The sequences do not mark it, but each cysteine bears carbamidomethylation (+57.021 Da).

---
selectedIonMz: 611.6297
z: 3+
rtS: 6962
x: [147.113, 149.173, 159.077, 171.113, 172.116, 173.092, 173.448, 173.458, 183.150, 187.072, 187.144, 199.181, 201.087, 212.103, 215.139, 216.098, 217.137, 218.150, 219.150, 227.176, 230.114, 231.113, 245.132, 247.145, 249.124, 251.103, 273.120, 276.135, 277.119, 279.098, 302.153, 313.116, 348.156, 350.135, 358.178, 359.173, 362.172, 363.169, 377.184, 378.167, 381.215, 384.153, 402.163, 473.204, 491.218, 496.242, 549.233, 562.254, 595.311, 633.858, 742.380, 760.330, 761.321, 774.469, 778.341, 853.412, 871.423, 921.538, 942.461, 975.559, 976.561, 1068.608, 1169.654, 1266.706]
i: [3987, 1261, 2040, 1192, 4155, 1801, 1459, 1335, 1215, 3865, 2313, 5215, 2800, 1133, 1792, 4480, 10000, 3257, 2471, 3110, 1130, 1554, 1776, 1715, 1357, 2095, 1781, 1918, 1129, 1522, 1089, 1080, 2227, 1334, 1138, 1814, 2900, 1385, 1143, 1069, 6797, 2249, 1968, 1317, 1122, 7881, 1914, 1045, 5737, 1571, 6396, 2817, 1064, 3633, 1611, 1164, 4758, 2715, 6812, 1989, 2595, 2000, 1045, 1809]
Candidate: ADSQFQTLAEFVDYAK
Conf.: 0.99
Modified residues: none | Molecular formula: C83H121N19O28 | Calculated mass: 1831.8628 Da | Precursor error: +2.4 ppm | Intensity explained: 47% | Protein match: Recombinase RecA (HMPREF0397_1072, D5RCY7) | Protein's organism: Fusobacterium nucleatum | Measured neutral mass: 1831.867 Da
Interpreted peaks: 496.24 (y4) | 942.46 (y8) | 381.22 (y3) | 742.38 (y6) | 595.31 (y5) | 871.42 (y7) | 147.11 (y1) | 187.07 (b2) | 218.15 (y2) | 362.17 (int FVD) | 760.33 (b7-H2O) | 384.15 (b4-H2O) | 348.16 (int AEF) | 159.08 (a2) | 402.16 (b4) | 549.23 (b5) | 359.17 (int FQT-H2O) | 778.34 (b7) | 363.17 (int SQF) | 350.14 (int DYA) | 853.41 (y7-H2O) | 377.18 (int FQT) | 491.22 (int EFVD) | 378.17 (int VDY)

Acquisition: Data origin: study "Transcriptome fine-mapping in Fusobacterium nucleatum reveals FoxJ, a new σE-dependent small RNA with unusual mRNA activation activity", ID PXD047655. Organism(s): Fusobacterium nucleatum subsp. nucleatum ATCC 23726. Conditions of this sample: strain: ATCC 23726; material: cells; genome: NZ_CP028109.1. Protein digestion was performed with trypsin. Fragmentation by HCD; spectra measured on Orbitrap Fusion.